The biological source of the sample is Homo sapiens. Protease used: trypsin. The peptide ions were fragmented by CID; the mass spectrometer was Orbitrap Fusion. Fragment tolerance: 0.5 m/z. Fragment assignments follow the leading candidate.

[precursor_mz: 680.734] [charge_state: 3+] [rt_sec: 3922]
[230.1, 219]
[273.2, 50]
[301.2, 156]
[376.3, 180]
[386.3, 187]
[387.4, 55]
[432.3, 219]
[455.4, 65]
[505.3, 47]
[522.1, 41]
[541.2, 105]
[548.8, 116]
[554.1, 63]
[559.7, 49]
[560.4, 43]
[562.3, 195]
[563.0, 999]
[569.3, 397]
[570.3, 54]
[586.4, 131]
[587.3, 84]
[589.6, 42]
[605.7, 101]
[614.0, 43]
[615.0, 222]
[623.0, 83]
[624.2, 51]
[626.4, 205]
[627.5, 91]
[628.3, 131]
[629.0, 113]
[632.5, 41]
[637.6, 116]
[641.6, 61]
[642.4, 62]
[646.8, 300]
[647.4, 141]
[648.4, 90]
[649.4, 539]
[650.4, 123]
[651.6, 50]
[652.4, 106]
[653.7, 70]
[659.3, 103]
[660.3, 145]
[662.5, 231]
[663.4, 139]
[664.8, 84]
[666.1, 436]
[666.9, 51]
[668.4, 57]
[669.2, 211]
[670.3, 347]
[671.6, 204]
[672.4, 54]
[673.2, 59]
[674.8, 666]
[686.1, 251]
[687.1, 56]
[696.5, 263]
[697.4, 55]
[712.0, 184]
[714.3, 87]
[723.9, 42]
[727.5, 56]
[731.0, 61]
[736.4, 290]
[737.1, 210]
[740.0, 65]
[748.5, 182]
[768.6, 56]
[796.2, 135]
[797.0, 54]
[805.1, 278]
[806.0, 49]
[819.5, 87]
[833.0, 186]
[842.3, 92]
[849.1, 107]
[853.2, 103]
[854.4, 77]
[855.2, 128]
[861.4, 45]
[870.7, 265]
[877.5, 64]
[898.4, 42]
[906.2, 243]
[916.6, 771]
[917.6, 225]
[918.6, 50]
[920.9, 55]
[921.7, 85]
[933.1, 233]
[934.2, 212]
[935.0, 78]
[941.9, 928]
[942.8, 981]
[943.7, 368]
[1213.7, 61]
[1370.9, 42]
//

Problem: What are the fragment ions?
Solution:
376.3  y1
505.3  y2
562.3  y3
649.4  y4
748.5  y5
819.5  y6
916.6  y7
637.6  y8(2+)
1370.9  y9
686.1  y9(2+)
736.4  y10(2+)
805.1  y11(2+)
870.7  y12(2+)
301.2  b1
432.3  b2
569.3  b3
670.3  b4
563.0  b6(2+)
646.8  b8(2+)
696.5  b9(2+)
740.0  b10(2+)
768.6  b11(2+)
833.0  b12(2+)
727.5  y10-H2O(2+)
652.4  b4-H2O
731.0  b10-H2O(2+)
273.2  a1
642.4  a4
674.8  prec-H2O(3+)
570.3  b3+i
650.4  y4+i
917.6  y7+i

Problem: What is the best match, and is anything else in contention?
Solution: (tmt)-AMHTPK(tmt)PAVSGEK(tmt)
Conf.: 0.99

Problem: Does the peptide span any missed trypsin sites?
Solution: Missed sites: 0.